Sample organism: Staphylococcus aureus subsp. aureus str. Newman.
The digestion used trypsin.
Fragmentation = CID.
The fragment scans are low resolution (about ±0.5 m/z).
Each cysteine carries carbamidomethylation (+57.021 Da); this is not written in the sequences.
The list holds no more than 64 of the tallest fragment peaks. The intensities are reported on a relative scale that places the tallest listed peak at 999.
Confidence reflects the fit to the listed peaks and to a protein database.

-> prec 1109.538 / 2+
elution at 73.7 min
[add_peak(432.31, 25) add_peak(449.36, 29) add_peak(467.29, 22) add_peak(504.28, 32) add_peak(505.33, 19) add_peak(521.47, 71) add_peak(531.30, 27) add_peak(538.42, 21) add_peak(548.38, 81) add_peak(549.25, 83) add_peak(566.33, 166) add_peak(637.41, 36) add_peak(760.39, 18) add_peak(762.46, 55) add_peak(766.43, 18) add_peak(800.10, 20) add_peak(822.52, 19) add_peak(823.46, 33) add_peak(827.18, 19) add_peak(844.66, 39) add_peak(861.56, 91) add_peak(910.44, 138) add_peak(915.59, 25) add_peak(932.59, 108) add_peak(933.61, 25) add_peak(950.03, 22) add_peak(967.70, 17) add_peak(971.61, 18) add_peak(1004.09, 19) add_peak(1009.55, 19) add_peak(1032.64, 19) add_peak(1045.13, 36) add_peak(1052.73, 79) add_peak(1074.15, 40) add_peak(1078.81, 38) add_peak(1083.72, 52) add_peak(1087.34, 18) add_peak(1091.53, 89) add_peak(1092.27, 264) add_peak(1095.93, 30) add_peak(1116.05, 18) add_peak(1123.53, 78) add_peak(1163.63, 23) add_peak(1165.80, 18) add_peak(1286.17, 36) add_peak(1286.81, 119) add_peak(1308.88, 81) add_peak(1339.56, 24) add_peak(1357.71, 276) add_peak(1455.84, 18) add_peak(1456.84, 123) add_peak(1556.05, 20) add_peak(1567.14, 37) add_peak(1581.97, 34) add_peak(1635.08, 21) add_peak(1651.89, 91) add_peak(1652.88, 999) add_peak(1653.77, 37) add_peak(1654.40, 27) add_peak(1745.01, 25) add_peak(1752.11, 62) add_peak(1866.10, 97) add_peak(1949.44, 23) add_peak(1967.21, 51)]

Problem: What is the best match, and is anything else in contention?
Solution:
1) NHTNVPVVAYNVSGEYSMTK(+8.01), probability 0.99

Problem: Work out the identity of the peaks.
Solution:
b4-18 449.36
b4 467.29
a5 538.42
b5-18 548.38
b5-17 549.25
b5 566.33
y5 637.41
b7 762.46
y6 766.43
y7 823.46
b8-17 844.66
b8 861.56
y8 910.44
b9-17 915.59
b9 932.59
y9 1009.55
y19^2 1052.73
b10-17 1078.81
y10 1123.53
y11 1286.81
b12 1308.88
y12-18 1339.56
y12 1357.71
y13 1456.84
b15 1581.97
y15-18 1635.08
y15 1652.88
y15+i 1653.77
b16 1745.01
y16 1752.11
y17 1866.10
y18 1967.21